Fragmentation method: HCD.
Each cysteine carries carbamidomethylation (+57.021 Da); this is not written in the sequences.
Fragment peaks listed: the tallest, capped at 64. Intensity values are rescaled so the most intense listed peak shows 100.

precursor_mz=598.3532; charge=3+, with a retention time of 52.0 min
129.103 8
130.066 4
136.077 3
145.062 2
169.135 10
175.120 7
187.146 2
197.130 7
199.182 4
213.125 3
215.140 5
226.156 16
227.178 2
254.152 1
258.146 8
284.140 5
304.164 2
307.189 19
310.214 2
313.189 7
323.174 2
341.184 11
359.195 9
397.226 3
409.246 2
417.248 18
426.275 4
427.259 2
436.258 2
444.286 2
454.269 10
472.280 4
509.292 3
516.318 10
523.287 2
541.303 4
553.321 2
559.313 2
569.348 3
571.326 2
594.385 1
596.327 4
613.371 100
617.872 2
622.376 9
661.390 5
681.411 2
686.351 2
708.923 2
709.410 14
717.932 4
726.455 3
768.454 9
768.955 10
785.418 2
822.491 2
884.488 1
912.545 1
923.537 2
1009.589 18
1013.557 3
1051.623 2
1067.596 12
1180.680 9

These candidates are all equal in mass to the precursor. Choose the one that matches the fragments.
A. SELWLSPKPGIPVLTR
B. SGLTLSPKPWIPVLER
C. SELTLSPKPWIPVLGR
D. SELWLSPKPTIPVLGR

Chosen: B (SGLTLSPKPWIPVLER).

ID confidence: very strong, 99%
Peaks accounted for: 145.062 = b2, 169.135 = int PV-CO, 175.120 = y1, 187.146 = int LT-CO, 197.130 = int PV, 215.140 = int LT, 226.156 = int PK, 258.146 = b3, 284.140 = int PW, 304.164 = y2, 307.189 = y5²⁺, 310.214 = int IPV, 313.189 = int SPK, 341.184 = b4-H2O, 359.195 = b4, 397.226 = int PWI, 417.248 = y3, 426.275 = int LSPK, 444.286 = a5, 454.269 = b5-H2O, 472.280 = b5, 509.292 = int PKPW, 516.318 = y4, 541.303 = b6-H2O, 559.313 = b6, 569.348 = y9²⁺, 613.371 = y5, 617.872 = y10²⁺, 622.376 = int PKPWI, 661.390 = y11²⁺, 708.923 = y12-H2O²⁺, 717.932 = y12²⁺, 726.455 = y6, 768.454 = y13²⁺, 768.955 = y13²⁺ iso1, 912.545 = y7, 1009.589 = y8, 1067.596 = b10, 1180.680 = b11